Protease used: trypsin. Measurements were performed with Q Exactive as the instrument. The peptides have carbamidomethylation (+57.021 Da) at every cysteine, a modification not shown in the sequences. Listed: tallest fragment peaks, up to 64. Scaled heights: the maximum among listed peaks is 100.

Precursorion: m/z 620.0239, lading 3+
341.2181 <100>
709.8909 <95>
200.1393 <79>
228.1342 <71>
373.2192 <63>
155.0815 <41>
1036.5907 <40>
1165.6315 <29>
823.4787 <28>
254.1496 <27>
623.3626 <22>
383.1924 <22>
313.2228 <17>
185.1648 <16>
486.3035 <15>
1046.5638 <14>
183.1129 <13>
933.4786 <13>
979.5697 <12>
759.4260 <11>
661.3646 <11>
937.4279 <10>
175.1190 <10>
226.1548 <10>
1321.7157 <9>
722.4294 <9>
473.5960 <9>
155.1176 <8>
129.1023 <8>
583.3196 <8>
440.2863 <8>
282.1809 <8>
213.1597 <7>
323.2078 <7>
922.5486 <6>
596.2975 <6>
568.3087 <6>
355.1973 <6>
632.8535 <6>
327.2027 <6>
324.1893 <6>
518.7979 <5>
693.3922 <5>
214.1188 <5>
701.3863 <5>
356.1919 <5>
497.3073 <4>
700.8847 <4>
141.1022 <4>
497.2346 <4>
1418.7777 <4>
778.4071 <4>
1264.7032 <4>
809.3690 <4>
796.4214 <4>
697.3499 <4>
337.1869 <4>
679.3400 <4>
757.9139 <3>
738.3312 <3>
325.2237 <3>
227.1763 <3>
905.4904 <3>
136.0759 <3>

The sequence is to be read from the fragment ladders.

The precursor at m/z 620.0239 with charge 3+ has a neutral mass of 1857.050 Da.

Reading the y ions from the C-terminus, with water plus a proton (19.018) as the start:
y1 175.1190: +156.1012 = R
y3 373.2192: +198.1002 = a mass that would fit P + T
y4 486.3035: +113.0843 = L/I
y5 623.3626: +137.0591 = H
y6 722.4294: +99.0668 = V
y7 823.4787: +101.0493 = T
y8 922.5486: +99.0699 = V
y9 979.5697: +57.0211 = G
y10 1036.5907: +57.0210 = G
y11 1165.6315: +129.0408 = E
y12 1264.7032: +99.0717 = V
y13 1321.7157: +57.0125 = G
y14 1418.7777: +97.0620 = P
Beyond the last y ion, up to the whole peptide (MH+): 439.28 = an unassigned stretch

b series, N-terminal end first, starting from the mass of a proton (1.007):
b2 228.1342: +227.1269 = a mass that would fit A + R, or L/I + N, or Q + V
b3 341.2181: +113.0839 = L/I
b4 440.2863: +99.0682 = V

These steps get as far as [gap 227.1269]LVPGVEGGVTVHL[gap 198.1002]R, leaving the gaps open. L stands for leucine or isoleucine, which have the same mass.

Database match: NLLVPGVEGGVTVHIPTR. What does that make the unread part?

227.1269: NL, 227.127 by calculation
198.1002: PT, 198.100 by calculation
The whole peptide comes to 1857.047 Da, against 1857.050 measured.

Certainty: firm, 99%
Ions assigned: b3 at 341.2181, y14++ at 709.8909, a2 at 200.1393, b2 at 228.1342, y3 at 373.2192, int PG at 155.0815, y10 at 1036.5907, y11 at 1165.6315, y7 at 823.4787, int VPG at 254.1496, y5 at 623.3626, int PGVE at 383.1924, a3 at 313.2228, y4 at 486.3035, y9 at 979.5697, y15++ at 759.4260, y13++ at 661.3646, y1 at 175.1190, y13 at 1321.7157, y6 at 722.4294, y11++ at 583.3196, b4 at 440.2863, b3-H2O at 323.2078, y8 at 922.5486, y12++ at 632.8535, b3-NH3 at 324.1893, y10++ at 518.7979, int GGV at 214.1188, y14-H2O++ isotope at 701.3863, y3-NH3 at 356.1919, y14-H2O++ at 700.8847, int PGVEGG at 497.2346, y14 at 1418.7777, y12 at 1264.7032, int LL at 227.1763
Further peaks fit a co-eluting peptide: LVGGVAVINVGAATETEMK (3+, m/z 620.34): b2 at 213.1597, b4 at 327.2027, b6 at 497.3073, y6 at 738.3312, y7 at 809.3690, y9 at 937.4279